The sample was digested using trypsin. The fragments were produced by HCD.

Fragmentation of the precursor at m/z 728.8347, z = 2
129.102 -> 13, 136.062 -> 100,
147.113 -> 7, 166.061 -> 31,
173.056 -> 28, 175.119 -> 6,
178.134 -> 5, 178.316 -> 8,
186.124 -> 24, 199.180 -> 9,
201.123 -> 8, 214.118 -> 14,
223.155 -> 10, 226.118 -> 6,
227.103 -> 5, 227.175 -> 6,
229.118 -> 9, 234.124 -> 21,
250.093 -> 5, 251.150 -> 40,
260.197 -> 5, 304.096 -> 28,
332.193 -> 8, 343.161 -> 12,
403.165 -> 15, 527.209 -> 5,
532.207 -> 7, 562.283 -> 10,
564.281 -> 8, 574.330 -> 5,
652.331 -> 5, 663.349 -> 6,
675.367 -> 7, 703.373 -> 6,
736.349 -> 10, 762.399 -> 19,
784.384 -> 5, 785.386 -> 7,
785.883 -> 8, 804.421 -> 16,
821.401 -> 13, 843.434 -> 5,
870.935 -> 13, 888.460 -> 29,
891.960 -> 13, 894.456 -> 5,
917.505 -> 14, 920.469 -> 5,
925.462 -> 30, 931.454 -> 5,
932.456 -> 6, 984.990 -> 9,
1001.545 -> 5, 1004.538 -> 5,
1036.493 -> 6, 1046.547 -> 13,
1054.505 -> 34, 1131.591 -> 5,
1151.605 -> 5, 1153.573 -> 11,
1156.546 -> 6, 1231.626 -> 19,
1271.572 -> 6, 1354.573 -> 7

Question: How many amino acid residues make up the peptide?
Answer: Number of residues: 12.

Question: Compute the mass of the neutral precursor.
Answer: 1455.655 Da, which is the difference m/z − 1.00728 multiplied by 2.

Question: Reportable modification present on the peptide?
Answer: Yes, carbamylation on the N-terminus.

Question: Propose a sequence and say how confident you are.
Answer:
1. [Carbamyl]-EMVEYSLTEGQK | highly likely

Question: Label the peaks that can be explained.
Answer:
  147.113 y1
  332.193 y3
  562.283 y5
  675.367 y6
  762.399 y7
  925.462 y8
  1054.505 y9
  1153.573 y10
  173.056 b1
  304.096 b2
  403.165 b3
  532.207 b4
  129.102 y1-H2O
  1036.493 y9-H2O